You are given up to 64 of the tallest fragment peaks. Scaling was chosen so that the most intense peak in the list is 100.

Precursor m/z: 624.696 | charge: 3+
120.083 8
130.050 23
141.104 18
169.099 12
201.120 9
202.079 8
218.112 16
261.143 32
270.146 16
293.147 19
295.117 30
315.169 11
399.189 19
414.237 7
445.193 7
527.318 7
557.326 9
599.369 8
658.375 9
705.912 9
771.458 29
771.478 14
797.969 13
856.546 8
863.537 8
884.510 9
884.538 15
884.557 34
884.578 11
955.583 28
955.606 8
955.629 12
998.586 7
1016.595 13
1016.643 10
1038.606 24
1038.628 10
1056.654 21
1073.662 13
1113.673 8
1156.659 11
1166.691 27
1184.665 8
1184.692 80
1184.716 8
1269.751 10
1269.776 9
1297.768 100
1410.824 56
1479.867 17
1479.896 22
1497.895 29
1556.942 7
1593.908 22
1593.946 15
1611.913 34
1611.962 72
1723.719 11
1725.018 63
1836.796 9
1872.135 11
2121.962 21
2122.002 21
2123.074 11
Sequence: APPVRHLIATQLLSNLE
Est. probability: 99%
Theoretical neutral mass: 1871.0629 Da | Share of listed intensity explained: 47% | Bond coverage: 10 of 16 | Source protein: Adhesion G protein-coupled receptor E5 (ADGRE5, P48960) | Position in protein: 319-335 | Taxon: Homo sapiens | Measured neutral mass: 1871.066 Da
Marked peaks:
ion	m/z
y2	261.143
b2	169.099
b6	658.375
b7	771.458
b8	884.538
b9	955.583
b11	1184.692
b12	1297.768
b14	1497.895
b15	1611.913
b16	1725.018
y1-H2O	130.050
y4-NH3	445.193
b10-H2O	1038.628
b11-H2O	1166.691
b14-H2O	1479.867
b15-H2O	1593.908
b15-NH3++	797.969
a2	141.104
a8	856.546
a12	1269.776

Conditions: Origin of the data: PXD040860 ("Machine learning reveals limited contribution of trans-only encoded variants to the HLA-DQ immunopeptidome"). Organism of origin: Homo sapiens. Sample conditions: run type: fraction series; strain: IHW09090; material: HLA-homozygous B lymphoblastoid cells; medium: RPMI with 15% fetal bovine serum and sodium pyruvate; extract: HLA-DQ-bound peptides (SPVL3 antibody affinity eluate); fraction: RP-HPLC fraction 24. The peptides under study were measured in the absence of a protease digestion step. Instrument for these spectra: TripleTOF 5600.